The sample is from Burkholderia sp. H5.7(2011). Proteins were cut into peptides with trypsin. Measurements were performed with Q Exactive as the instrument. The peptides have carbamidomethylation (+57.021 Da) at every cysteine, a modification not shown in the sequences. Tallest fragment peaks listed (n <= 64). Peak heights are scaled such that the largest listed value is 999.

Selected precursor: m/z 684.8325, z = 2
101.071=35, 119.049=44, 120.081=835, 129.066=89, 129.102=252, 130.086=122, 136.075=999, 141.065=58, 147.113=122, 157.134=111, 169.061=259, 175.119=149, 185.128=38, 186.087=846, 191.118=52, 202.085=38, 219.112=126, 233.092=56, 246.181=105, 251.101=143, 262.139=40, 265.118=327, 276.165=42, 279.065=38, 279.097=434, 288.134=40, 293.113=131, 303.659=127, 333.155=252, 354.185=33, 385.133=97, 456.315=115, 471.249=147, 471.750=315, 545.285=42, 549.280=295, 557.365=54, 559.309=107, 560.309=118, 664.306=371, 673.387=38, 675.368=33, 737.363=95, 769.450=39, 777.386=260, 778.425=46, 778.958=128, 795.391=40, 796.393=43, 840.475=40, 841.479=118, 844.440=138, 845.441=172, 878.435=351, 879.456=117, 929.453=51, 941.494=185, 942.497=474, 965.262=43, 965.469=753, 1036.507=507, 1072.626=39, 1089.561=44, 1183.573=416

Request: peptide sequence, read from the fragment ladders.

At charge 2+, a precursor m/z of 684.8325 gives a neutral mass of 1367.650 Da.

y ions in order from the C-terminus, measured from water plus a proton (19.018):
y1 175.119: +156.101 = R
y2 276.165: +101.046 = T
y4 549.280: +273.115 = perhaps C(+57.02) + L/I, or S + W (order unknown)
y5 664.306: +115.026 = D
y6 777.386: +113.080 = L/I
y7 878.435: +101.049 = T
y8 965.469: +87.034 = S
y9 1036.507: +71.038 = A
y10 1183.573: +147.066 = F
Gap between the last y ion and the whole peptide (MH+): 185.08 = perhaps A + N, or G + Q (order unknown)

Reading the b ions from the N-terminus, with a proton (1.007) as the start:
b2 186.087: +185.080 = perhaps A + N, or G + Q (order unknown)
b3 333.155: +147.068 = F

Putting the steps together: [185.080 Da]FASTLD[273.115 Da]TR. This is not a full sequence. L = Leu or Ile.

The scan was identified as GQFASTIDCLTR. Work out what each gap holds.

GQ accounts for the 185.080 gap (calc. 185.080).
C(cam)L accounts for the 273.115 gap (calc. 273.115).
The peptide's calculated mass is 1367.650 Da.

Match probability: 0.99
Explained peaks:
- 101.07: imm Q
- 120.08: imm F
- 169.06: b2-17
- 175.12: y1
- 186.09: b2
- 191.12: int FA-28
- 219.11: int FA
- 276.17: y2
- 333.16: b3
- 549.28: y4
- 664.31: y5
- 777.39: y6
- 878.44: y7
- 965.47: y8
- 1036.51: y9
- 1183.57: y10
Further peaks fit a co-eluting peptide: YDFPGDDTPIVK/2 at m/z 683.83, with y1 147.11, y2 246.18, b2 279.10, y4 456.32, y5 557.37, y8 844.44, y9 941.49